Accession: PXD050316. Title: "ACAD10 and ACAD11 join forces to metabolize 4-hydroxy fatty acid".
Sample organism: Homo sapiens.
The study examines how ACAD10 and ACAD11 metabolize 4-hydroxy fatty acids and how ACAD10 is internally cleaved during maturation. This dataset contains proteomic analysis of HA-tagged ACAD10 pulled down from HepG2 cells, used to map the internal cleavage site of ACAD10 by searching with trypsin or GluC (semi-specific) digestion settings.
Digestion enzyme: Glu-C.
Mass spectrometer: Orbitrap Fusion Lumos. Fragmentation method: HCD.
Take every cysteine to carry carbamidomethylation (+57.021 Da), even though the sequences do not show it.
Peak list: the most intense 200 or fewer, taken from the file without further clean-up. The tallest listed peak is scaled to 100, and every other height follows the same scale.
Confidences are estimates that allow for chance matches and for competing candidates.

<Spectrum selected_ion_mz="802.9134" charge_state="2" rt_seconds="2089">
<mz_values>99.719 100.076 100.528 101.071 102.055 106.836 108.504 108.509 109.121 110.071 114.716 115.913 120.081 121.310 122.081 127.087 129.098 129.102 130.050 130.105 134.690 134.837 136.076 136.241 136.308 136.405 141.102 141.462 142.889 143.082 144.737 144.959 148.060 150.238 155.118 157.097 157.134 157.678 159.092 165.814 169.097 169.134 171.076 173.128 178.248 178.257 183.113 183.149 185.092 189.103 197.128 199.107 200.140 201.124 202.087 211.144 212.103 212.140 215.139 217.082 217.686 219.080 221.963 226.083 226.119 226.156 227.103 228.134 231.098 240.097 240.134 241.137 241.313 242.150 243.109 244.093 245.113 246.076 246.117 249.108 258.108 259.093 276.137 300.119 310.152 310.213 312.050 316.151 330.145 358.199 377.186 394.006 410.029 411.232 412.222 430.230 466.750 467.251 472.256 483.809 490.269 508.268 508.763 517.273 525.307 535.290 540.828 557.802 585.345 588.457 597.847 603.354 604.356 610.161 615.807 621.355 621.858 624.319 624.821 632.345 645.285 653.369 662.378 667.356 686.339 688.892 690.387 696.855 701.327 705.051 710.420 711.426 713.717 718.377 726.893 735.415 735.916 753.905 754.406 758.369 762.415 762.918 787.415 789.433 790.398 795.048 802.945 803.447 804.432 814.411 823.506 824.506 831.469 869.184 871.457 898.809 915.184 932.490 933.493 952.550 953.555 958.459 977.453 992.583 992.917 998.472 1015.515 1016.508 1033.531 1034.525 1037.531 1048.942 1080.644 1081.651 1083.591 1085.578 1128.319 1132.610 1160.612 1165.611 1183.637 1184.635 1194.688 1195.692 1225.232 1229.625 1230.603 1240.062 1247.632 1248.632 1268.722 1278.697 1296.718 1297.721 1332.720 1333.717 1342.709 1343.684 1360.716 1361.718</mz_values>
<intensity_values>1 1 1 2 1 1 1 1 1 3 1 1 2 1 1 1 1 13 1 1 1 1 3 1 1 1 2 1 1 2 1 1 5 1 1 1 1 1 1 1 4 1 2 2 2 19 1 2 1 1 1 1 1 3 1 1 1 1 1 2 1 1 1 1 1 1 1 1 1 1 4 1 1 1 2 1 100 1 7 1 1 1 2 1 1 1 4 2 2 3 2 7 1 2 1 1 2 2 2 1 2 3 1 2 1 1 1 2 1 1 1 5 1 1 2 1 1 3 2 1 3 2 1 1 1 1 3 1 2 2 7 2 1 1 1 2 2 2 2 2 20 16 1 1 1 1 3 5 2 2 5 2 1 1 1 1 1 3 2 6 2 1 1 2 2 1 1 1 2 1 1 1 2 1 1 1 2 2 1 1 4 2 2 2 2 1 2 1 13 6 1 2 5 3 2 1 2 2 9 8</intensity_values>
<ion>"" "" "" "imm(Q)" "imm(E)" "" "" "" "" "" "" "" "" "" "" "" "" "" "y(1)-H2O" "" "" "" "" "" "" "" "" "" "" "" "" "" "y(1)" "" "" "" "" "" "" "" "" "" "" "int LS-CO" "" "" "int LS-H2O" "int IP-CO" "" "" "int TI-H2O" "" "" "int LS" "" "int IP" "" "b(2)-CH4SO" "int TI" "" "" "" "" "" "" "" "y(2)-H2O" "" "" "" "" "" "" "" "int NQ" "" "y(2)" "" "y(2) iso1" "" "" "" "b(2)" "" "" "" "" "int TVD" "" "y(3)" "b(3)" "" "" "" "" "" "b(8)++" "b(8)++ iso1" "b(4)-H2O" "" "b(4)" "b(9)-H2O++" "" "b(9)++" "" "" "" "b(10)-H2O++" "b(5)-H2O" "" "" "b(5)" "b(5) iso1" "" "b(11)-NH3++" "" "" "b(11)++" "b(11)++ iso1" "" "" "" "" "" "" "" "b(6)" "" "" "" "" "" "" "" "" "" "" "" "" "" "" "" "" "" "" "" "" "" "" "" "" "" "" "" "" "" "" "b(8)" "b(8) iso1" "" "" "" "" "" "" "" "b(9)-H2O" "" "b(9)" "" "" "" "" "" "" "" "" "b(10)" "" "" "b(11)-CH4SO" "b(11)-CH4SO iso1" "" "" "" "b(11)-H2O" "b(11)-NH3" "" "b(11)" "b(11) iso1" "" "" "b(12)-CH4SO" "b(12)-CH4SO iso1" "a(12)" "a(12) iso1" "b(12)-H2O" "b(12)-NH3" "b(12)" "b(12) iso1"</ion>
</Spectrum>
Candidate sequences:
1) M[Oxidation]KTILSNQTVDIPE: near certain, 99%
Modifications: oxidation on M1
Molecular formula: C68H117N17O25S
Share of listed intensity explained: 47%
Protein match: Large ribosomal subunit protein uL6 (RPL9, P32969)
Protein positions: 1-14
Taxon: Homo sapiens